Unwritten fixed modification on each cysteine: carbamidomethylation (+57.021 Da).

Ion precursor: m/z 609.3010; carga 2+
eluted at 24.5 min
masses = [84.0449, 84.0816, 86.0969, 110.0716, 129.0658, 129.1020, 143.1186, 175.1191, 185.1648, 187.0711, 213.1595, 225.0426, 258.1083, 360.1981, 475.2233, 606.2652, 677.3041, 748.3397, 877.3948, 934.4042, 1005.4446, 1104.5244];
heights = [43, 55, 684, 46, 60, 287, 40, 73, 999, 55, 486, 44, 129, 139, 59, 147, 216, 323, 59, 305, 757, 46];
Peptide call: LVAGEAAMDNAR (99%)
Theoretical neutral mass: 1216.5870 Da
Error: +0.3 ppm
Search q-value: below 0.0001
Fragment annotation: 175.12: y1, 360.20: y3, 475.22: y4, 606.27: y5, 677.30: y6, 748.34: y7, 934.40: y9, 1005.44: y10, 213.16: b2, 185.16: a2, 129.07: AG internal, 187.07: GE internal, 258.11: AGE internal, 84.04: immonium E-H2O, 86.10: immonium L/I

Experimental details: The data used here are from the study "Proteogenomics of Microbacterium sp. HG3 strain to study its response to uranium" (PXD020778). Species of origin: Microbacterium sp. Experimental condition: strain: HG3. The proteins had been digested by trypsin. Data were collected on Q Exactive HF.